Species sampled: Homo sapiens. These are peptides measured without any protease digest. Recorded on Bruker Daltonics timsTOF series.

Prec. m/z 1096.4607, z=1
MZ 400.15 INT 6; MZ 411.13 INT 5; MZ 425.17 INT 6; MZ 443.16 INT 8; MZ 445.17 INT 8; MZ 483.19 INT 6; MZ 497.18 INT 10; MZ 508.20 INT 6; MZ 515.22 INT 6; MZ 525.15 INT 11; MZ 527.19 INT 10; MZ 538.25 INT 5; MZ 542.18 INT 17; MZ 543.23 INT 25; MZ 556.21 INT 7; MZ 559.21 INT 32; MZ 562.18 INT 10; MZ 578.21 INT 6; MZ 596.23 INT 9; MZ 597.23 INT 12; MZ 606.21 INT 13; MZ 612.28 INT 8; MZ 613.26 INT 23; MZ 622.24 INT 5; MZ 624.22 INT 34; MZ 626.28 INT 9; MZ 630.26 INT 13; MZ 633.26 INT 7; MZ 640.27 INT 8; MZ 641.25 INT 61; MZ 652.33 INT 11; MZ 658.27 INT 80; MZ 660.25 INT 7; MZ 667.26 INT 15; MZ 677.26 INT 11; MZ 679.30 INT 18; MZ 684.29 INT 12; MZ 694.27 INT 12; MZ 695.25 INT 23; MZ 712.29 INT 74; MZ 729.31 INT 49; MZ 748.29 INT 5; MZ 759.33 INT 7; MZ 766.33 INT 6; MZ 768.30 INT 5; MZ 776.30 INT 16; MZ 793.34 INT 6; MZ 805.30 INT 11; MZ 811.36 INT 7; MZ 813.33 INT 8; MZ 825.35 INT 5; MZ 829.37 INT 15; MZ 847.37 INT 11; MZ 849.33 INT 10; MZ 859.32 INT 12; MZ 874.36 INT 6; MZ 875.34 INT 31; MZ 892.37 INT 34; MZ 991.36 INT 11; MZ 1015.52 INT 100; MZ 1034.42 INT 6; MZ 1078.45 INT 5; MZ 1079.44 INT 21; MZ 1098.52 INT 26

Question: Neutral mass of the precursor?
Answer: Neutral mass = 1 × (m/z − 1.00728) = 1095.453 Da.

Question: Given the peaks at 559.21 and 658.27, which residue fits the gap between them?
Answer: Measured gap 99.06 versus residue mass 99.07: a match to valine (V).

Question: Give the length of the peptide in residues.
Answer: 9 residues in total.

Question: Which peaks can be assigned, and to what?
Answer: 445.17 b4; 559.21 b5; 658.27 b6; 729.31 b7; 892.37 b8; 542.18 b5-NH3; 640.27 b6-H2O; 641.25 b6-NH3; 712.29 b7-NH3; 874.36 b8-H2O; 875.34 b8-NH3; 1078.45 parent-H2O; 1079.44 parent-NH3

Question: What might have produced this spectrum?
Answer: DTNNNVAYW (firm, 99%)

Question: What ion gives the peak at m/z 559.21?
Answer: The ion observed at m/z 559.21 is b5. It represents the first 5 residues (DTNNN), charge 1+.

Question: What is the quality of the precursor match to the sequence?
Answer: The deviation from the calculated m/z of 1096.4694 is -7.9 ppm.